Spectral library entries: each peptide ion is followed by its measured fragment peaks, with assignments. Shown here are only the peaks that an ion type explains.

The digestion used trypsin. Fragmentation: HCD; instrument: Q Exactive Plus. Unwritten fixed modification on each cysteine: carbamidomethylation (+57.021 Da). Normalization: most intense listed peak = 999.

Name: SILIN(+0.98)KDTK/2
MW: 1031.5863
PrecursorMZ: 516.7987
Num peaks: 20
74.06 109 immonium T
84.08 688 immonium K-NH3
86.10 925 immonium L/I
88.04 30 immonium D
101.11 78 immonium K
129.10 999 y1-H2O
130.09 250 y1-NH3
147.11 407 y1
173.13 365 a2
183.11 25 b2-H2O
201.12 221 b2
230.15 35 y2-H2O
248.16 110 y2
314.21 34 b3
416.74 24 y7(2+)
491.28 30 y4
606.31 60 y5
719.39 99 y6
785.44 37 b7
832.47 109 y7
Est. probability: 99%

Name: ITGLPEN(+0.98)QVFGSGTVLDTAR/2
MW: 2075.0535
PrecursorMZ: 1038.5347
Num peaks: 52
143.12 31 int(GL-CO)
159.08 30 int(TG)
171.11 35 int(GL)
173.13 31 int(TV-CO)
175.12 95 y1
183.11 32 int(TV-H2O)
183.15 36 int(LP-CO)
187.14 69 a2
197.13 69 b2-H2O
199.11 72 int(PE-CO)
201.12 61 int(TV)
211.14 28 int(LP)
215.14 149 b2
227.10 127 int(PE)
228.13 29 int(QV)
229.12 35 int(LD)
244.09 50 int(N(+0.98)Q)
244.16 38 a3
246.16 37 y2
254.15 454 b3-H2O
272.16 297 b3
342.13 167 int(PEN(+0.98))
347.20 286 y3
357.25 276 a4
385.24 41 b4
462.23 100 y4
470.19 250 int(PEN(+0.98)Q)
569.25 202 int(PEN(+0.98)QV)
575.31 88 y5
674.38 53 y6
716.32 68 int(PEN(+0.98)QVF)
775.43 46 y7
832.45 191 y8
837.40 87 b8-NH3
846.41 307 y16(2+)
854.42 26 b8
919.48 127 y9
953.50 35 b9
976.50 616 y10
1105.56 42 y11-H2O
1123.57 999 y11
1140.56 25 b11-NH3
1222.64 336 y12
1333.67 49 y13-NH3
1350.69 143 y13
1448.70 46 y14-NH3
1465.72 199 y14
1577.74 25 y15-NH3
1594.76 89 y15
1673.80 56 y16-H2O
1691.82 823 y16
1861.92 27 y18
Est. probability: 95%

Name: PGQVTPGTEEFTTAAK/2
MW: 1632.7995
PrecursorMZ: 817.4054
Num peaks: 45
120.08 66 immonium F
129.10 162 y1-H2O
130.09 81 y1-NH3
147.11 142 y1
155.08 98 b2
173.09 26 int(TA)
186.09 57 int(GQ)
200.14 67 y2-H2O
201.12 56 y2-NH3
218.15 79 y2
228.13 47 int(QV)
238.12 38 int(TPG-H2O)
255.14 120 a3
256.13 39 int(TPG)
283.14 999 b3
285.15 34 int(GQV)
289.19 28 y3
311.17 45 int(QVT-H2O)
329.18 23 int(QVT)
354.21 239 a4
365.18 33 b4-NH3
382.21 210 b4
385.17 41 int(PGTE)
386.20 37 int(GQVT)
390.23 55 y4
455.26 45 a5
465.25 183 b5-H2O
466.24 64 b5-NH3
483.25 138 b5
491.28 57 y5
514.22 65 int(PGTEE)
567.28 32 y11-H2O(2+)
576.28 56 y11(2+)
580.31 42 b6
638.35 84 y6
767.39 54 y7
808.90 64 parent-NH3(2+)
896.44 35 y8
997.48 50 y9
1054.50 116 y10
1133.53 55 y11-H2O
1151.55 989 y11
1234.59 44 y12-H2O
1252.60 321 y12
1351.67 128 y13
Est. probability: 99%